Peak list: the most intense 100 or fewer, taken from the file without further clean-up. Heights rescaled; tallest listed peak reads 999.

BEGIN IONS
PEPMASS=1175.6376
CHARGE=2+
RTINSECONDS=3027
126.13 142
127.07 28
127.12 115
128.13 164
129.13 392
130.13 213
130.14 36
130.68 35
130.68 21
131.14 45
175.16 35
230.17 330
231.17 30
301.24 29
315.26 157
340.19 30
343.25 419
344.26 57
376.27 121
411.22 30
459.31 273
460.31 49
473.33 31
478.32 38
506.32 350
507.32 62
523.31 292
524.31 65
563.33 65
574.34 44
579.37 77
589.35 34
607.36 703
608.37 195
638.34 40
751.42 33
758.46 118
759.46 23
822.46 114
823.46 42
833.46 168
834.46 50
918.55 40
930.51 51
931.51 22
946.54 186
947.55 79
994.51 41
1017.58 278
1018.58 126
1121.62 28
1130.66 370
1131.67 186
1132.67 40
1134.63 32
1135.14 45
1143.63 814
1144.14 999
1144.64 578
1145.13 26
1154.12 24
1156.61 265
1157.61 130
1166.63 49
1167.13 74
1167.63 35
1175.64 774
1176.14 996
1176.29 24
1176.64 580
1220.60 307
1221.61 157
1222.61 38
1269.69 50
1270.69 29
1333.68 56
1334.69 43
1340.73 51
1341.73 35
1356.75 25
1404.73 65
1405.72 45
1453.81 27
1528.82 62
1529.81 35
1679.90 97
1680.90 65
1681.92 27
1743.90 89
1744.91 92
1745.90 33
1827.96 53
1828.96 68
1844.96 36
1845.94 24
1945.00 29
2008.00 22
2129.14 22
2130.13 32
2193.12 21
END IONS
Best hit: (tmt)-IYTPEIALPEGDALDM(ox)K(tmt) (99%)
Modifications: a TMT 6/10/11-plex tag on the N-terminus, oxidation on M16 and a TMT 6/10/11-plex tag on K17; Molecular formula: C100[13C]8H174N20[15N]2O33S; Error: +2.7 ppm; Intensity explained: 96%; Backbone bonds with an ion: 13 of 16; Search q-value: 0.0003; Taxon: Oceanidesulfovibrio marinus; Peptide ends: one end was not made by the enzyme; Order not shown by the fragments: P4-E5, P9-E10, G11-D12
Peaks accounted for:
- reporter ion, 126.13
- reporter ion, 127.12
- reporter ion, 128.13
- reporter ion, 129.13
- reporter ion, 130.13
- reporter ion, 130.14
- reporter ion, 131.14
- cleaved tag, 230.17
- cleaved tag iso1, 231.17
- a1+, 315.26
- internal PEI, 340.19
- b1+, 343.25
- b1+ iso1, 344.26
- y1+, 376.27
- internal PEIA, 411.22
- y2-CH4SO+, 459.31
- y2-CH4SO+ iso1, 460.31
- a2+, 478.32
- b2+, 506.32
- b2+ iso1, 507.32
- y2+, 523.31
- internal PEIAL, 524.31
- y3-CH4SO+, 574.34
- a3+, 579.37
- b3-H2O+, 589.35
- b3+, 607.36
- b3+ iso1, 608.37
- y3+, 638.34
- y4+, 751.42
- y5-CH4SO+, 758.46
- y5-CH4SO+ iso1, 759.46
- y5+, 822.46
- y5+ iso1, 823.46
- b5+, 833.46
- b5+ iso1, 834.46
- a6+, 918.55
- y7-CH4SO+, 930.51
- y7-CH4SO+ iso1, 931.51
- b6+, 946.54
- b6+ iso1, 947.55
- y7+, 994.51
- b7+, 1017.58
- b7+ iso1, 1018.58
- b8+, 1130.66
- b8+ iso1, 1131.67
- b8+ iso2, 1132.67
- precursor-CH4SO++, 1143.63
- precursor-CH4SO++ iso1, 1144.14
- precursor-CH4SO++ iso2, 1144.64
- precursor-CH4SO++ iso3, 1145.13
- y9-CH4SO+, 1156.61
- y9-CH4SO+ iso1, 1157.61
- precursor-H2O++, 1166.63
- precursor-H2O++ iso1, 1167.13
- precursor-H2O++ iso2, 1167.63
- precursor++, 1175.64
- precursor++ iso1, 1176.14
- precursor++ iso2, 1176.64
- y9+, 1220.60
- y9+ iso1, 1221.61
- y9+ iso2, 1222.61
- y10-CH4SO+, 1269.69
- y10-CH4SO+ iso1, 1270.69
- y10+, 1333.68
- y10+ iso1, 1334.69
- y11-CH4SO+, 1340.73
- y11-CH4SO+ iso1, 1341.73
- b10+, 1356.75
- y11+, 1404.73
- y11+ iso1, 1405.72
- y12-CH4SO+, 1453.81
- b12+, 1528.82
- b12+ iso1, 1529.81
- y14-CH4SO+, 1679.90
- y14-CH4SO+ iso1, 1680.90
- y14-CH4SO+ iso2, 1681.92
- y14+, 1743.90
- y14+ iso1, 1744.91
- y14+ iso2, 1745.90
- b15+, 1827.96
- b15+ iso1, 1828.96
- y15+, 1844.96
- y16+, 2008.00

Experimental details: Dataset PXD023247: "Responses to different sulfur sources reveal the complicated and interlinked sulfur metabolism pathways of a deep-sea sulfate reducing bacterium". Derived from Oceanidesulfovibrio marinus. The peptides result from digestion with trypsin. Acquisition: HCD on Q Exactive Plus.